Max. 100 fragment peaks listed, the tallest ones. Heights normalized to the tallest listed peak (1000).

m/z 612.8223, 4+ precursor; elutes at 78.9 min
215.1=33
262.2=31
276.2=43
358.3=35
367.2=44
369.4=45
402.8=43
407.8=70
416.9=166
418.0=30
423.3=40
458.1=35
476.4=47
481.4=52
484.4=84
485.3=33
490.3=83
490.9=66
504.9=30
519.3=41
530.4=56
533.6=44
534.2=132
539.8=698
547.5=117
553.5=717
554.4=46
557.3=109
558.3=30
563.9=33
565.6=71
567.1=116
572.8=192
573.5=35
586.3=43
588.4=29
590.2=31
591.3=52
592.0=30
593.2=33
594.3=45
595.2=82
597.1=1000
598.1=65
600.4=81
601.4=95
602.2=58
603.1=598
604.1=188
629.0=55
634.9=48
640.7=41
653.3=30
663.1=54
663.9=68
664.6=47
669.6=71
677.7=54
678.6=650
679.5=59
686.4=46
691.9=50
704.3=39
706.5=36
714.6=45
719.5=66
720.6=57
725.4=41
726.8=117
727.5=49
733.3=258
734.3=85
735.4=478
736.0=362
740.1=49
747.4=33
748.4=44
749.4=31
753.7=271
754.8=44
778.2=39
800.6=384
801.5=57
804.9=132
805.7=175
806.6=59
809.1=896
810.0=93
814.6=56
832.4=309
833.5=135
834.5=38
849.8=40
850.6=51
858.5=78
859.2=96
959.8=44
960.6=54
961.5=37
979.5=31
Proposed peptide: FKAGDTLVFNYSPGAHNVVAVNK (prob. 0.99)
Molecular formula: C112H170N30O32
Calculated monoisotopic mass: 2447.2597 Da
Error: +0.1 ppm
Share of listed intensity explained: 49%
From protein: Basic blue protein (KIW84_071590, A0A9D4ZW21)
Residues: 85-107
Neutral mass: 2447.260 Da
Order not shown by the fragments: F1-K2, A3-D5, T6-L7, P13-V18, V19-K23
What each peak is: 530.4 y5, 553.5 y11²⁺, 597.1 y12²⁺, 678.6 y13²⁺, 735.4 y14²⁺, 809.1 y15²⁺, 539.8 y15³⁺, 572.8 y16³⁺, 276.2 b2, 519.3 b5, 733.3 b7, 832.4 b8, 416.9 b8²⁺, 979.5 b9, 490.3 b9²⁺, 547.5 b10²⁺, 734.3 b7 iso1, 833.5 b8 iso1

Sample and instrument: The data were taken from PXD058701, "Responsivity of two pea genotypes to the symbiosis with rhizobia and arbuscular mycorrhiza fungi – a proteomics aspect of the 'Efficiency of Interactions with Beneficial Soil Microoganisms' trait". The sample derives from Lathyrus oleraceus. The study compares root proteome responses of a highly symbiotically responsive pea genotype (k-8274) and a low-responsive genotype (k-3358) grown in non-sterile soil. Plants were left uninoculated, given mineral nitrogen, inoculated with rhizobia, or co-inoculated with rhizobia and arbuscular mycorrhizal fungi, and roots were harvested after four weeks. This deposit holds only a subset of runs (control and rhizobia plus AMF). Recorded for this sample: strain: k-3358 (low responsive); material: root; treatment: non-inoculated control; time: 4 weeks growth; medium: non-sterile soil. For digestion, trypsin was used. Mass spectrometer: LTQ Orbitrap. Fragmentation method: CID. Fragment m/z values are accurate only to about 0.5.